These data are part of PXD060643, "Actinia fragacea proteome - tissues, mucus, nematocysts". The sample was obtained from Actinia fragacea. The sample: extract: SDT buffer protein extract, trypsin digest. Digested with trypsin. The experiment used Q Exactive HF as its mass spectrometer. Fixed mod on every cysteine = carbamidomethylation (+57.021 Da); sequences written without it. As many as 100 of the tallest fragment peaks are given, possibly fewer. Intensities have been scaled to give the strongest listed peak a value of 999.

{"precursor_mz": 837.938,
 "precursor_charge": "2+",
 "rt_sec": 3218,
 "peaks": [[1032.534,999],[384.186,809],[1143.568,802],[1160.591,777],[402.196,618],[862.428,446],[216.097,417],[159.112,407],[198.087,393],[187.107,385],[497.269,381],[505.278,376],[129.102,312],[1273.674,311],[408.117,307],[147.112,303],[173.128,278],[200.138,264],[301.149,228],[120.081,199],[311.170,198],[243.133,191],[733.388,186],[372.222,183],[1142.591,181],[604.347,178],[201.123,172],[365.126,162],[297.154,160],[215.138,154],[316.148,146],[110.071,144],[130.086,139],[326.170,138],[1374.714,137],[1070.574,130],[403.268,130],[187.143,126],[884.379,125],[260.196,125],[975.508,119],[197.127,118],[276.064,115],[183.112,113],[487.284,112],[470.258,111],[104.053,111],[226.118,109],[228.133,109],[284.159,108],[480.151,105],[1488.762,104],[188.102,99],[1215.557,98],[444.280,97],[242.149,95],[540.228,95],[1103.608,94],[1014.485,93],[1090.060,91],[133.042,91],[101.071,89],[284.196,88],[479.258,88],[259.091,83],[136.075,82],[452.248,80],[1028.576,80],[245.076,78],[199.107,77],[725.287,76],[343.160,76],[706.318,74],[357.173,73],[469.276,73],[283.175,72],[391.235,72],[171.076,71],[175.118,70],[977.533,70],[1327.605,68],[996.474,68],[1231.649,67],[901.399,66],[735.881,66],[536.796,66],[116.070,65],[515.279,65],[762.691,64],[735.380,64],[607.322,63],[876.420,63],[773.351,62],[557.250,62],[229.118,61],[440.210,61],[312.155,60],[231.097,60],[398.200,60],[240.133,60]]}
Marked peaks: 147.112 [y1] | 260.196 [y2] | 391.235 [y3] | 505.278 [y4] | 604.347 [y5] | 733.388 [y6] | 862.428 [y7] | 975.508 [y8] | 1032.534 [y9] | 1160.591 [y10] | 1273.674 [y11] | 1374.714 [y12] | 1488.762 [y13] | 187.107 [b2] | 301.149 [b3] | 402.196 [b4] | 515.279 [b5] | 129.102 [y1-H2O] | 130.086 [y1-NH3] | 479.258 [y8-H2O++] | 1142.591 [y10-H2O] | 1143.568 [y10-NH3] | 735.881 [y13-H2O++] | 384.186 [b4-H2O] | 497.269 [b5-H2O] | 159.112 [a2] | 487.284 [a5] | 187.143 [internal-TI-CO] | 188.102 [internal-NT-CO] | 197.127 [internal-TI-H2O] | 198.087 [internal-NT-H2O] | 201.123 [internal-EV-CO] | 215.138 [internal-TI] | 216.097 [internal-NT] | 229.118 [internal-EV] | 231.097 [internal-EE-CO] | 242.149 [internal-IQ] | 243.133 [internal-IE] | 259.091 [internal-EE] | 343.160 [internal-EVN] | 101.071 [Q immonium] | 104.053 [M immonium]
Proposed sequence: SVNTIQGIEEVNMIK
How sure: confident
Monoisotopic mass: 1673.8658 Da; Matched intensity: 64%; Protein: Transcription factor BTF3 (LOC116303855, A0A6P8ISQ4); Location: 47-61; Peptide ends: one end was not made by the enzyme